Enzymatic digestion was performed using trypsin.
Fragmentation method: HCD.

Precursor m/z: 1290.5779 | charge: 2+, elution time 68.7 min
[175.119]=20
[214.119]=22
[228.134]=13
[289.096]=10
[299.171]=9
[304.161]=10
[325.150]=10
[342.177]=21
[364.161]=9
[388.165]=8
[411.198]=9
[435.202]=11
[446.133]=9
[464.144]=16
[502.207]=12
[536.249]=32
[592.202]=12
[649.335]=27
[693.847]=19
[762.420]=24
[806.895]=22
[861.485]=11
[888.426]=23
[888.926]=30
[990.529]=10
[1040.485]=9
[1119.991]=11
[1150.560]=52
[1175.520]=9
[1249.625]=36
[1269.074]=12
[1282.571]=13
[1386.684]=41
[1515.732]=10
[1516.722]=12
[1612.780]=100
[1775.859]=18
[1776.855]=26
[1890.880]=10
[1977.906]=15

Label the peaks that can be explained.
175.119 [y1], 304.161 [y2], 435.202 [y3], 536.249 [y4], 649.335 [y5], 762.420 [y6], 861.485 [y7], 990.529 [y8], 1150.560 [y9], 1249.625 [y10], 1386.684 [y11], 693.847 [y11 2+], 1515.732 [y12], 1612.780 [y13], 806.895 [y13 2+], 1775.859 [y14], 888.426 [y14 2+], 1890.880 [y15], 1977.906 [y16], 1119.991 [y18 2+], 214.119 [b2], 342.177 [b3], 502.207 [b4], 1175.520 [y19-NH3 2+], 325.150 [b3-NH3], 228.134 [internal VQ], 289.096 [internal QC(cam)], 364.161 [internal PEH], 388.165 [internal VQC(cam)], 464.144 [internal C(cam)TSD], 888.926 [y14 2+ isotope], 1776.855 [y14 isotope]

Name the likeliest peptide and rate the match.
(carb)-AVQC(cam)TSDYPEHVC(cam)EVLLTMER (0.99)

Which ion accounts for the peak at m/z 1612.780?
At m/z 1612.780 the ion is y13, which denotes the last 13 residues (PEHVCEVLLTMER), charge 1+.